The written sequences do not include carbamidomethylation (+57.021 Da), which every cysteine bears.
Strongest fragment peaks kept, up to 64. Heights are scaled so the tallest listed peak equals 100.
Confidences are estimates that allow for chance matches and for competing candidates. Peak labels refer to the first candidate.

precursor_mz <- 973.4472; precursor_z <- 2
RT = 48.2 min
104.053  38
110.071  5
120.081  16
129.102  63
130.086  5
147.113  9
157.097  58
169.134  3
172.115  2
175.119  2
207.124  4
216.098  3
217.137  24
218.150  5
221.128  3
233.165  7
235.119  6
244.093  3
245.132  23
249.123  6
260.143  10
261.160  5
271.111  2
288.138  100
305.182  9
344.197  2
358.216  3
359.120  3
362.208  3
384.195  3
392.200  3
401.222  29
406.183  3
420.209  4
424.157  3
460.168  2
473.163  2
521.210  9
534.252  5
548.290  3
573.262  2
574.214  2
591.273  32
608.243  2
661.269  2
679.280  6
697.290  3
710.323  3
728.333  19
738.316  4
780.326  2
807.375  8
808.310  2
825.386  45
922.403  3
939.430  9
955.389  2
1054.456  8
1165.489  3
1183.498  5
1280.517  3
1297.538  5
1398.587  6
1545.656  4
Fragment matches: 147.11 y1 +K; 218.15 y2 +A; 305.18 y3 +S; 420.21 y4 +D; 534.25 y5 +N; 591.27 y6 +G; 728.33 y7 +H; 825.39 y8 +P; 939.43 y9 +N; 1054.46 y10 +D; 1183.50 y11 +E; 1297.54 y12 +N; 1398.59 y13 +T; 1545.66 y14 +F; 157.10 b1 +[Carbamyl]-I; 288.14 b2 +M; 401.22 b3 +L; 548.29 b4 +F; 130.09 y1-NH3; 573.26 y6-H2O; 710.32 y7-H2O; 807.38 y8-H2O; 922.40 y9-NH3; 1165.49 y11-H2O; 1280.52 y12-NH3; 129.10 a1; 260.14 a2; 207.12 int(PH-CO); 216.10 int(TN); 217.14 int(ML-CO); 221.13 int(FT-CO); 233.17 int(LF-CO); 235.12 int(PH); 244.09 int(NE); 245.13 int(ML); 249.12 int(FT); 261.16 int(LF); 344.20 int(LFT-H2O); 359.12 int(NED); 362.21 int(LFT); 392.20 int(MLF); 406.18 int(NPHG); 424.16 int(HGND); 460.17 int(TNED); 473.16 int(NEDN); 521.21 int(PHGND); 608.24 int(PHGNDS); 104.05 M immonium; 110.07 H immonium; 120.08 F immonium
Proposed peptide: [Carbamyl]-IMLFTNEDNPHGNDSAK
Estimated confidence: 0.99
Theoretical neutral mass: 1944.8636 Da
Error: +8.4 ppm
Backbone bonds with an ion: 16 of 16
Protein match: X-ray repair cross-complementing protein 6 (XRCC6, P12956)
Position in protein: 166-182
Neutral mass: 1944.880 Da

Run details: Material from Homo sapiens was analysed. Conditions of this sample: clinical group: histologically normal; time: adult; material: CD4+ T cells; extract: basic reversed-phase peptide fractionation; method: basic reversed-phase fractionation, LTQ Orbitrap Velos; fraction: 12. Enzymatic digestion was performed using trypsin. The spectra were recorded with HCD fragmentation.